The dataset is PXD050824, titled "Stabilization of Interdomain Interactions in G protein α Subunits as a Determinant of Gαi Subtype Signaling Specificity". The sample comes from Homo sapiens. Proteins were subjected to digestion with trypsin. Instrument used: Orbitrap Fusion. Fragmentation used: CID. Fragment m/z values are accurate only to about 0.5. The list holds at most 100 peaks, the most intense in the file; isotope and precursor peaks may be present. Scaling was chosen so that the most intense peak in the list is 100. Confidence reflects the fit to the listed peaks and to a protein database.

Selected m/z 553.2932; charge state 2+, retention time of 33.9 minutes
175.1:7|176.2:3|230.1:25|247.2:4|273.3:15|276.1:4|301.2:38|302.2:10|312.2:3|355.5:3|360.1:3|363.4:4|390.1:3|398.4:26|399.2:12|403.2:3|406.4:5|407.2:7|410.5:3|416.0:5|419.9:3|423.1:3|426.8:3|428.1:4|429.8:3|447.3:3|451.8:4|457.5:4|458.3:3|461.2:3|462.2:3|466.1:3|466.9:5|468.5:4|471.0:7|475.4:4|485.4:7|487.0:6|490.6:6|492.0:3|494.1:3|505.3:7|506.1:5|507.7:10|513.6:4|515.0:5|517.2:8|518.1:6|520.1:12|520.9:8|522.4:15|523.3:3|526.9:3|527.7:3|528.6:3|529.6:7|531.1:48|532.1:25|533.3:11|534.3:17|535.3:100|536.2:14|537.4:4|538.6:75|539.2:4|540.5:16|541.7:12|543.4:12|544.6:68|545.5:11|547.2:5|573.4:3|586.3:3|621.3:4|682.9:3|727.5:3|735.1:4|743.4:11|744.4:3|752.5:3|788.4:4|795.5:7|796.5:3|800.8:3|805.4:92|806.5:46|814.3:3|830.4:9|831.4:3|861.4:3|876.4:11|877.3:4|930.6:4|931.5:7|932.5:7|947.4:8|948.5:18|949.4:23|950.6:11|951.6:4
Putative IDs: {"[TMT6plex]-APSSGNSTR": 0.99}
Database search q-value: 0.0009 | Source protein: Histone deacetylase 9 (HDAC9, Q9UKV0) | Location: 520-528 | Order not fixed by the main ion series: G5-N6
Labelled peaks: 805.4 -> y8, 544.6 -> precursor-H2O++, 806.5 -> y8 13C, 301.2 -> b1, 398.4 -> b2, 534.3 -> y5, 273.3 -> a1, 743.4 -> b6, 830.4 -> b7, 931.5 -> b8, 485.4 -> b3, 175.1 -> y1, 621.3 -> y6, 276.1 -> y2, 744.4 -> b6 13C, 831.4 -> b7 13C